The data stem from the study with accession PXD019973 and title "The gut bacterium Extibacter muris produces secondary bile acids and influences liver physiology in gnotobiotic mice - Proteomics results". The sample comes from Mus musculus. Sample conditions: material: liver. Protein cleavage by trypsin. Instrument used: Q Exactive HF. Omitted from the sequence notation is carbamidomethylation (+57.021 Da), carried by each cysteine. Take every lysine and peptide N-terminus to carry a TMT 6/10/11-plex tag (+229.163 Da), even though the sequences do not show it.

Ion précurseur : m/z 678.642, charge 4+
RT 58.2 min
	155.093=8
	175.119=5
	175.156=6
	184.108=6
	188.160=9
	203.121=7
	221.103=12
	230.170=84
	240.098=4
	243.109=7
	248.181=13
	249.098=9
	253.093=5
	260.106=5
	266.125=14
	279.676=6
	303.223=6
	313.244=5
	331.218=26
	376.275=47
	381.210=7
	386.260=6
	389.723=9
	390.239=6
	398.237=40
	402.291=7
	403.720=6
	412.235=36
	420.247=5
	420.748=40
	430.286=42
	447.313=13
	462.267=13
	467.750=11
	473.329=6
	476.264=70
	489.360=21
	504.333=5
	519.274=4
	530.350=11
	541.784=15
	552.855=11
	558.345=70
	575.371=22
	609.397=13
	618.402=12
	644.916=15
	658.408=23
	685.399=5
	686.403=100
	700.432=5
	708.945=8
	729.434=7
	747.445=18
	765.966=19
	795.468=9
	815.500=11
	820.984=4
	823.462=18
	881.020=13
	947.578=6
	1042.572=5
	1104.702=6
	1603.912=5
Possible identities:
* TVQQHQMVNQALKEEIK [99%]
Mods: only the fixed ones
Matched intensity: 72%
Backbone bonds with an ion: 16 of 16
Neutral mass: 2710.539 Da
Marked peaks: tag ion at 230.170 | int NQ at 243.109 | int QM at 260.106 | int QH at 266.125 | a_1+ at 303.223 | b_1+ at 331.218 | y_1+ at 376.275 | a_2+ at 402.291 | b_5-NH3++ at 403.720 | b_5++ at 412.235 | b_2+ at 430.286 | b_6-NH3++ at 467.750 | b_6++ at 476.264 | y_2+ at 489.360 | a_3+ at 530.350 | b_7++ at 541.784 | y_5++ at 552.855 | b_3+ at 558.345 | y_6++ at 609.397 | y_3+ at 618.402 | y_7++ at 644.916 | a_4+ at 658.408 | b_4+ at 686.403 | y_8-NH3++ at 700.432 | y_8++ at 708.945 | y_4-H2O+ at 729.434 | y_4+ at 747.445 | y_9++ at 765.966 | a_5+ at 795.468 | y_10++ at 815.500 | b_5+ at 823.462 | y_11++ at 881.020 | y_5+ at 1104.702